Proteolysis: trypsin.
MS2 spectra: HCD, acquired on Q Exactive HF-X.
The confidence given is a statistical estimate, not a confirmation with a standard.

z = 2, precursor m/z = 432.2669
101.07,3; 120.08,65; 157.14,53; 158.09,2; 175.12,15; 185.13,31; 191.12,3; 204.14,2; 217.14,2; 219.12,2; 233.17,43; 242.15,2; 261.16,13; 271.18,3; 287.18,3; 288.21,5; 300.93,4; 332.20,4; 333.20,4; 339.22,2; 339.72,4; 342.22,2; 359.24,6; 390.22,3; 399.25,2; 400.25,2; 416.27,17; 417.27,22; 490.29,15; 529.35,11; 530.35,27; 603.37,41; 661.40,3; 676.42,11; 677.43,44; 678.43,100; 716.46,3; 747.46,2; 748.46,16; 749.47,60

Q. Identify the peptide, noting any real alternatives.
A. FIIMAIR
Confidence: almost certain

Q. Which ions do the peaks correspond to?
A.
imm(F) 120.08
y(1)-NH3 158.09
y(1) 175.12
a(2) 233.17
b(2) 261.16
y(2)-NH3 271.18
y(2) 288.21
y(3)-NH3 342.22
y(3) 359.24
y(4) 490.29
y(5) 603.37
y(6) 716.46
Likely also present: LAFLQLR [z=2] - b(2) 185.13, b(3) 332.20, y(3) 416.27, y(4) 529.35, y(5) 676.42, y(6) 747.46